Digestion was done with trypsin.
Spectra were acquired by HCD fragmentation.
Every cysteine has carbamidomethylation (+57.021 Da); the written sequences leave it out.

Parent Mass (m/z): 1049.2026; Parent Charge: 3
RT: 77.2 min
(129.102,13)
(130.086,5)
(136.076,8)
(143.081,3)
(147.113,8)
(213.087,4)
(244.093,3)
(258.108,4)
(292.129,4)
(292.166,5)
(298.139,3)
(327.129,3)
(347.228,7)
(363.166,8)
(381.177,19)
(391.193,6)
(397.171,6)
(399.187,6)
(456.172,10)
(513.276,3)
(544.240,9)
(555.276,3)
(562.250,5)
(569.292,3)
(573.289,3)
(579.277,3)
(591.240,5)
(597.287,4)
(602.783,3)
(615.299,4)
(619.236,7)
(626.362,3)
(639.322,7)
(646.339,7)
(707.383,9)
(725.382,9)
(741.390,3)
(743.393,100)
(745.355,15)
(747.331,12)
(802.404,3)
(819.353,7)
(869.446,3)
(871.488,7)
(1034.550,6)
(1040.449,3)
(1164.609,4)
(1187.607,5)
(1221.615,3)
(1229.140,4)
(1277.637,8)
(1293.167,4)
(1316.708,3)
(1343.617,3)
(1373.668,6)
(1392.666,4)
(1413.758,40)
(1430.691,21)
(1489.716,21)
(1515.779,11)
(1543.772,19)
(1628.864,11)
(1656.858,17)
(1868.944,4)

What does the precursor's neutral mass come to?
It comes to 3144.586 Da, via (m/z − 1.00728) × 3.

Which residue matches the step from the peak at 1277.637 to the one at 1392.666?
The gap amounts to 115.029; the matching residue is aspartate (D) at residue mass 115.027.

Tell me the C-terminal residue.
Lysine, symbol K.

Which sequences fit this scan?
[-17.0265]-QVSTYQEVIRGEGILPDGGEYKPPSDSLK (99%)

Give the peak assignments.
ion	m/z
y1 +K	147.113
y3 +SL	347.228
y6 +PSD	646.339
y7 +P	743.393
y8 +K	871.488
y9 +Y	1034.550
y12 +GGE	1277.637
y12(2+)	639.322
y13 +D	1392.666
y14 +P	1489.716
y14(2+)	745.355
b3 +[-17.0265]-QVS	298.139
b4 +T	399.187
b5 +Y	562.250
b7 +QE	819.353
b10 +VIR	1187.607
b12 +GE	1373.668
b13 +G	1430.691
b14 +I	1543.772
b15 +L	1656.858
b17 +PD	1868.944
y1-18	129.102
y1-17	130.086
y7-18	725.382
y10-18(2+)	573.289
b4-18	381.177
b5-18	544.240
a14	1515.779
a15	1628.864
int PD	213.087
int GEG	244.093
int QE	258.108
int YQ	292.129
int YK	292.166
int PDGG	327.129
int PPSD	397.171
int PDGGE	456.172
int PPSDSL	597.287
int PDGGEY	619.236
imm Y	136.076